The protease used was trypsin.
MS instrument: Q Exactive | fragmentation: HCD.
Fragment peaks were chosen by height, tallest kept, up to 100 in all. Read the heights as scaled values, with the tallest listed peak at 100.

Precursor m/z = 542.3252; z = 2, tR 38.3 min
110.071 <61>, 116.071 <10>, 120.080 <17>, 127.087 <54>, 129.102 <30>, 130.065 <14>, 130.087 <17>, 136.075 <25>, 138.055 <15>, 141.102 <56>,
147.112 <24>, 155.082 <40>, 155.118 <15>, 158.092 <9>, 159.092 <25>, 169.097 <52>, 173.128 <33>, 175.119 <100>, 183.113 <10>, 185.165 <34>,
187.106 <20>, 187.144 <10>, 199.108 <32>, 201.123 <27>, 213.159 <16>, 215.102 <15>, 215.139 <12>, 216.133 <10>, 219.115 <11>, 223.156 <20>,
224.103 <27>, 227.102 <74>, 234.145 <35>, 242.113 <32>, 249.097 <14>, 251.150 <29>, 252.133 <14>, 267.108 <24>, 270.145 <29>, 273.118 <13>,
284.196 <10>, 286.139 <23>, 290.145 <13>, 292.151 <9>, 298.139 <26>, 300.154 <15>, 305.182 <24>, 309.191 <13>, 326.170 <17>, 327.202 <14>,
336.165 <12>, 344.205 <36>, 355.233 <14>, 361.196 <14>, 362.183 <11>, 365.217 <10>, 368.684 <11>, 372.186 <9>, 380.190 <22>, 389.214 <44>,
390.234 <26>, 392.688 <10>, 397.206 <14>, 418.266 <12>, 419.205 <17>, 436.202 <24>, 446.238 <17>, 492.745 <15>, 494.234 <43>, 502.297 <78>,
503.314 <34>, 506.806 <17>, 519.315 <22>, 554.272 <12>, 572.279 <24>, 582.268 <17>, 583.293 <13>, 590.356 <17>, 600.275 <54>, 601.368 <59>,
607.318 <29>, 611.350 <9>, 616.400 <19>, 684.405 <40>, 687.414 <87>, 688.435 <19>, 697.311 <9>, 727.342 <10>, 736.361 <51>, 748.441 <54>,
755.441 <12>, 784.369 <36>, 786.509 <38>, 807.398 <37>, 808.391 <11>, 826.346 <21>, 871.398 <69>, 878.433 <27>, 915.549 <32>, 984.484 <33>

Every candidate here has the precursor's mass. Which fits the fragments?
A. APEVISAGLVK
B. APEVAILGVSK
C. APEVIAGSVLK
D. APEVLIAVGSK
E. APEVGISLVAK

B, sequence APEVAILGVSK. b and y ions matched: 7 for A, 11 for B, 8 for C, 9 for D and 7 for E.

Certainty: 0.99
Fragment ions:
141.102,a2
169.097,b2
786.509,y8
234.145,y2
503.314,y5
915.549,y9
129.102,y1-H2O
270.145,a3
390.234,y4
298.139,b3
147.112,y1
616.400,y6
506.806,y10++
130.087,y1-NH3
397.206,b4
216.133,y2-H2O